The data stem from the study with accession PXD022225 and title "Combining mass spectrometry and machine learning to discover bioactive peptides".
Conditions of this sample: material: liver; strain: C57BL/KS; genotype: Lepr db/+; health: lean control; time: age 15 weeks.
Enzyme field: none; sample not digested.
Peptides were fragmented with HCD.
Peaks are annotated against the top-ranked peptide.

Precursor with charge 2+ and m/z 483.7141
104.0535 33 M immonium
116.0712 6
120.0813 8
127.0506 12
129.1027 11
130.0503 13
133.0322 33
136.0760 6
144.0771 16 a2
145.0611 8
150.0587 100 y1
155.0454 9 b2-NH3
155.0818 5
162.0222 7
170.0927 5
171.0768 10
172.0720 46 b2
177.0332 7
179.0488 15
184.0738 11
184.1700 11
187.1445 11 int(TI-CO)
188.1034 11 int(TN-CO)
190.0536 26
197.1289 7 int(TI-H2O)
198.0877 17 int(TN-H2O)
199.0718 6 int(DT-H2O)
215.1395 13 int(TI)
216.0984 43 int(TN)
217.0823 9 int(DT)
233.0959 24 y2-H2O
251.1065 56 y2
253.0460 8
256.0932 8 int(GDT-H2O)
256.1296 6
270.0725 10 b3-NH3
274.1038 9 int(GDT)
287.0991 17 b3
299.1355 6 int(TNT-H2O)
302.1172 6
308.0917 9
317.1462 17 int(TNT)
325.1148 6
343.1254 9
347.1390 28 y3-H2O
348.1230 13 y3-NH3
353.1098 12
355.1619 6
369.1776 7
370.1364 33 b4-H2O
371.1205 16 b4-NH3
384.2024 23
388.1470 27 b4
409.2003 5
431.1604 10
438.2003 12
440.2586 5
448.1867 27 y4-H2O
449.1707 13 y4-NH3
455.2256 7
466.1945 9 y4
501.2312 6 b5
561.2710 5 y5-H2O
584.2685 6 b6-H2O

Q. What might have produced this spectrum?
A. NGDTITNTM (prob. 0.99)

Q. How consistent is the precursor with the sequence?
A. Using the theoretical m/z of 483.7135, one obtains an error of +1.3 ppm.

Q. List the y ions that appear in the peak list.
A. y1, y2 and y4.